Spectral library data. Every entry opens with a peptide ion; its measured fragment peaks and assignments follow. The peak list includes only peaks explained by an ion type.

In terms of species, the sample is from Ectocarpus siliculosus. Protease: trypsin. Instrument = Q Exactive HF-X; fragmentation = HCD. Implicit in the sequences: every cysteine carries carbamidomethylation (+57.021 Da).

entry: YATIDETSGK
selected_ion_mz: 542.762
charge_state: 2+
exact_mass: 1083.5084
mzs: [84.082, 86.097, 88.040, 102.056, 129.103, 130.087, 136.076, 147.113, 173.092, 204.134, 207.113, 235.108, 291.165, 318.143, 336.154, 392.218, 452.221, 521.253, 636.284, 749.367, 850.415, 921.454]
intensities: [23, 48, 5, 8, 66, 15, 100, 28, 5, 5, 51, 27, 7, 5, 7, 8, 6, 9, 27, 14, 27, 10]
assignment: ["Imm-K-NH3", "Imm-L/I", "Imm-D", "Imm-E", "y1-H2O", "y1-NH3", "Imm-Y", "y1", "internal AT", "y2", "a2", "b2", "y3", "b3-H2O", "b3", "y4", "y9-H2O 2+", "y5", "y6", "y7", "y8", "y9"]
Probability: 99%

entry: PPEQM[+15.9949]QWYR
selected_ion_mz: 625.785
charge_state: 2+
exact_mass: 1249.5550
mzs: [101.072, 102.056, 136.076, 159.092, 175.119, 324.155, 338.182, 452.214, 545.260, 568.251, 577.259, 593.787, 652.323, 735.359, 863.423, 927.423, 1056.454, 1089.510, 1153.515]
intensities: [4, 7, 17, 3, 21, 4, 6, 4, 27, 5, 34, 100, 6, 5, 8, 6, 5, 20, 8]
assignment: ["Imm-Q", "Imm-E", "Imm-Y", "Imm-W", "y1", "b3", "y2", "b4", "y8-CH4SO 2+", "y8-H2O 2+", "y8 2+", "precursor-CH4SO 2+", "y4", "y5-CH4SO", "y6-CH4SO", "y6", "y7", "y8-CH4SO", "y8"]
Probability: 99%